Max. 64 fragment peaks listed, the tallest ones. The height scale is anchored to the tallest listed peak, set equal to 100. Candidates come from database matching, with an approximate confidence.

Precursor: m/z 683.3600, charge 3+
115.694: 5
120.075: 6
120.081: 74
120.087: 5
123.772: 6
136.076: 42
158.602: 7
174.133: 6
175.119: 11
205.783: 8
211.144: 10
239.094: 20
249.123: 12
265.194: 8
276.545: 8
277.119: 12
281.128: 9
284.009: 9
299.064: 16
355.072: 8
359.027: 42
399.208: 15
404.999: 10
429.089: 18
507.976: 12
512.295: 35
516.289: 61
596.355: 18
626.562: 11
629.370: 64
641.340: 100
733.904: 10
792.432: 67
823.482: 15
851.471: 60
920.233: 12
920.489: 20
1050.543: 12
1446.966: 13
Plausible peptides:
#1 RQNLEPLFEQYINNLR isolated at M+1 - 90%
PTMs: none; Cleavages seen: 9 of 15; Precursor neutral mass: 2047.058 Da (M+1 peak); Order taken from the database: R1-N3, P6-L7, F8-E9, N13-L15
Fragment matches: 120.081 = imm. F, 136.076 = imm. Y, 175.119 = y1, 211.144 = internal PL, 249.123 = internal FE-CO, 277.119 = internal FE, 399.208 = b3, 512.295 = b4, 516.289 = y4, 629.370 = y5, 641.340 = b5, 792.432 = y6, 823.482 = a7, 851.471 = b7, 920.489 = y7

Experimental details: The sample is from Homo sapiens. Fragmentation = HCD.